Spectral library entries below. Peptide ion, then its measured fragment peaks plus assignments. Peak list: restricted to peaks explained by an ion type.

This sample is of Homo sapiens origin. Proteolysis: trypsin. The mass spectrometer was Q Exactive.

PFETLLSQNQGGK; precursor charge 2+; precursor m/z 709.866
{120.081, 1} (imm F)
{147.113, 1} (y1)
{187.144, 4} (TL-28 internal)
{201.123, 2} (LS internal)
{215.139, 2} (TL internal)
{217.133, 17} (a2)
{245.129, 13} (b2)
{261.155, 3} (y3)
{277.117, 1} (FE internal)
{374.172, 14} (b3)
{389.215, 3} (y4)
{457.208, 14} (b4-18)
{475.219, 9} (b4)
{486.232, 4} (y5-17)
{503.257, 12} (y5)
{560.311, 5} (a5)
{570.293, 10} (b5-18)
{588.305, 6} (b5)
{614.290, 6} (y6-17)
{631.318, 7} (y6)
{718.346, 80} (y7)
{831.437, 96} (y8)
{944.514, 48} (y9)
{1045.571, 100} (y10)
{1156.591, 28} (y11-18)
{1174.604, 77} (y11)
{1321.675, 28} (y12)
Confidence: 0.99

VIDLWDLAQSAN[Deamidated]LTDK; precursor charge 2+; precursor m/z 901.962
{159.092, 2} (imm W)
{185.165, 5} (a2)
{201.124, 2} (ID-28 internal)
{213.160, 4} (b2)
{229.119, 2} (ID internal)
{262.140, 2} (y2)
{302.113, 2} (WD internal)
{328.188, 29} (b3)
{363.188, 6} (y3)
{413.279, 5} (a4)
{415.196, 7} (DLW internal)
{441.272, 4} (b4)
{476.273, 8} (y4)
{528.280, 3} (IDLW internal)
{530.226, 3} (DLWD internal)
{591.300, 11} (y5)
{662.340, 9} (y6)
{749.368, 36} (y7)
{860.401, 28} (y8-17)
{877.428, 17} (y8)
{948.464, 74} (y9)
{1061.541, 33} (y10)
{1176.576, 77} (y11)
{1362.660, 100} (y12)
{1590.761, 35} (y14)
Confidence: 0.99